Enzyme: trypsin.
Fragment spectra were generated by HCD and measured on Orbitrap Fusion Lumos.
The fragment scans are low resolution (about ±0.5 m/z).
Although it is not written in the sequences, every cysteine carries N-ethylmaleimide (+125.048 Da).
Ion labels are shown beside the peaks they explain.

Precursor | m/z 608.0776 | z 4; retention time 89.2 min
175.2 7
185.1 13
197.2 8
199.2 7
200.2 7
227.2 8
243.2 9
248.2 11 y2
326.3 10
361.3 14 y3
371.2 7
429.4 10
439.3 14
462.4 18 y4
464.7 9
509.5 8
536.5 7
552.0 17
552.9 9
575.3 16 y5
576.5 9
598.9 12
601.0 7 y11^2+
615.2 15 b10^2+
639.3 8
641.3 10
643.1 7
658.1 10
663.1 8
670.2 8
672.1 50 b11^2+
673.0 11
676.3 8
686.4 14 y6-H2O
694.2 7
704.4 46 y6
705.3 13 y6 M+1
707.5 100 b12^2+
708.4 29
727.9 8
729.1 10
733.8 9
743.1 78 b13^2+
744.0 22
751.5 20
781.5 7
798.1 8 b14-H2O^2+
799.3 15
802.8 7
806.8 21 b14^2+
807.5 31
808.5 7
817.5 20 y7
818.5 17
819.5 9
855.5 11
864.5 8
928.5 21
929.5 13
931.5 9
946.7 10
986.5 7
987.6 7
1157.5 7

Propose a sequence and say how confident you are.
KQELQDERDSLAAQLEITLTK
Conf.: 99%

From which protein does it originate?
Rho-associated protein kinase 2 (ROCK2, O75116, Homo sapiens), residues 901 to 921.

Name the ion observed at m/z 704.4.
The annotation at m/z 704.4 is y6, which stands for the last 6 residues (EITLTK), charge 1+.

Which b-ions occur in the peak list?
b10, b11, b12, b13 and b14.